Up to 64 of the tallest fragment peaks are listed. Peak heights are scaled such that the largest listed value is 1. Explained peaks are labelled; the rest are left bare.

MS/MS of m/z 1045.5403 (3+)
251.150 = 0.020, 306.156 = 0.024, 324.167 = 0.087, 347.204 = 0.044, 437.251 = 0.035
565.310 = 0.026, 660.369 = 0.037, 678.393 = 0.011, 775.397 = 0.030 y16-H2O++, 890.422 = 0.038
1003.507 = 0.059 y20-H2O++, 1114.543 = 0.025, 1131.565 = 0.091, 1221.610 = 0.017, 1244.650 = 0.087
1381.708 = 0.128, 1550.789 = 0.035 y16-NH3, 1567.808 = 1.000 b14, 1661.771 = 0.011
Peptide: FLEPLLPDADDDLLAAAGALKFEAGYTAAR, tentative, 60%
Neutral mass: 3133.599 Da

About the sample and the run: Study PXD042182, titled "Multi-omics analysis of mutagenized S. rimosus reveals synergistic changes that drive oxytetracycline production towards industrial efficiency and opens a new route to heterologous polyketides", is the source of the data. Organism of origin: Streptomyces rimosus subsp. rimosus. Sample details: material: cells. The peptides result from digestion with trypsin. Acquisition was done on Q Exactive HF. Fragment m/z values are singly charged equivalents where a charge could be assigned, and as recorded otherwise.